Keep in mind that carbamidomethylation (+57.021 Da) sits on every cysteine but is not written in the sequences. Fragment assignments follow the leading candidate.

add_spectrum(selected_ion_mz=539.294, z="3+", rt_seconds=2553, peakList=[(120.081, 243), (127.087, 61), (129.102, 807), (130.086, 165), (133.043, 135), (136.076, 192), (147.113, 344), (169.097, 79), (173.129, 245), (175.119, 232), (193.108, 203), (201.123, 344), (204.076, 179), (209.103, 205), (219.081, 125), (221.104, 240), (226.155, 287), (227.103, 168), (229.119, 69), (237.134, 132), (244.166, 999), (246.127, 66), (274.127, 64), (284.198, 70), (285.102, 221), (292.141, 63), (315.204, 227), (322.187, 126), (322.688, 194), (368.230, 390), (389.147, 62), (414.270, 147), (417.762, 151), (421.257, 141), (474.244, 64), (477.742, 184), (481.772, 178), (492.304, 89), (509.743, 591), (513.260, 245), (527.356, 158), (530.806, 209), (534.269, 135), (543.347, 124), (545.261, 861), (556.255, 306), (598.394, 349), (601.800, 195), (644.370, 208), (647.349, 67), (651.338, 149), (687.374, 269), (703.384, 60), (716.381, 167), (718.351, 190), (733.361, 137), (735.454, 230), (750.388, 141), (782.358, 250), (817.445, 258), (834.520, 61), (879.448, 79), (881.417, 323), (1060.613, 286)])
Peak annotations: 147.113 y1 +K, 244.166 y2 +P, 315.204 y3 +A, 414.270 y4 +V, 527.356 y5 +I, 598.394 y6 +A, 735.454 y7 +H, 368.230 y7++, 834.520 y8 +V, 417.762 y8++, 1060.613 y10 +PE, 530.806 y10++, 285.102 b2 +HM[+15.9949], 556.255 b5 +ASL, 782.358 b7 +PE, 881.417 b8 +V, 509.743 b9++ +H, 545.261 b10++ +A, 601.800 b11++ +I, 651.338 b12++ +V, 129.102 y1-H2O, 130.086 y1-NH3, 226.155 y2-H2O, 221.104 b2-CH4SO, 292.141 b3-CH4SO, 718.351 b7-CH4SO, 169.097 int. AP, 173.129 int. SL-CO, 201.123 int. SL, 209.103 int. HA, 219.081 int. M[+15.9949]A, 227.103 int. PE, 229.119 int. EV, 237.134 int. VH, 284.198 int. AIV, 322.187 int. HAI, 421.257 int. VHAI, 534.269 int. PEVHA, 647.349 int. PEVHAI
Call: HM[+15.9949]ASLPEVHAIVAPK (secure, 99%)
Modified residues: oxidation on M2 | Monoisotopic mass: 1614.8552 Da | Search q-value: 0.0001 | Protein: Uncharacterized protein (DPMN_036568, A0A9D4M9N4) | Position in protein: 37-51 | Protein's organism: Dreissena polymorpha

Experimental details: The biological source of the sample is Dreissena polymorpha. The digestion used trypsin. Source instrument: Q Exactive HF.